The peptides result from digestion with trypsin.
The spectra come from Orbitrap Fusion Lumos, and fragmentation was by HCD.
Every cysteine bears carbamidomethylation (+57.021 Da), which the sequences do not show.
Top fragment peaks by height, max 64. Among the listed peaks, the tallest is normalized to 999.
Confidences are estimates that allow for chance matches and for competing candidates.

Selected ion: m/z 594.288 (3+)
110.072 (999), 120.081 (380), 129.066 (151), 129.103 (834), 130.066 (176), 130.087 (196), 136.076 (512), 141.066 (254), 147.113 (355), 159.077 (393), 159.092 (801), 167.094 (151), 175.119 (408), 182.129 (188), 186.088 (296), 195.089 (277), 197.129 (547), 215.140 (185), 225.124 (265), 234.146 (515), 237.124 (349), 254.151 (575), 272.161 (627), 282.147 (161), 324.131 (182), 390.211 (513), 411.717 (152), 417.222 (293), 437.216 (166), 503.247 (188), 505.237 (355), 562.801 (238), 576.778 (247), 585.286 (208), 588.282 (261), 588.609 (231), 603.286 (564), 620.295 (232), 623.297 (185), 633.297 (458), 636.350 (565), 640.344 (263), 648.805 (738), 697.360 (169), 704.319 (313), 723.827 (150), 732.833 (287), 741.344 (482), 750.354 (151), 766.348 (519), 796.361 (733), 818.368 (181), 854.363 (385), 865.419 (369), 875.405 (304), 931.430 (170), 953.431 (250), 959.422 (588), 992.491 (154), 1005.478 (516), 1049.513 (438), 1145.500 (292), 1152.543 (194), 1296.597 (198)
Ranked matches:
* KQELHWYYQDGASR (0.99)
Theoretical neutral mass: 1779.8329 Da
Explained intensity: 31%
Precursor neutral mass: 1779.842 Da
Peak identities: Imm-H (110.07); Imm-Y (136.08); Imm-W (159.09); y1 (175.12); y4 (390.21); b6²⁺ (411.72); y5 (505.24); prec-H2O³⁺ (588.28); prec-NH3³⁺ (588.61); y6 (633.30); b5 (636.35); y7 (796.36); y13-NH3²⁺ (818.37); y8 (959.42); y9 (1145.50)
Another precursor seems to contribute: HGELWCAVSK (2+), giving y1 (147.11); b2 (195.09); y2 (234.15); b3 (324.13); b4 (437.22); b5 (623.30); b7 (854.36); b8 (953.43); y8 (992.49); y9 (1049.51)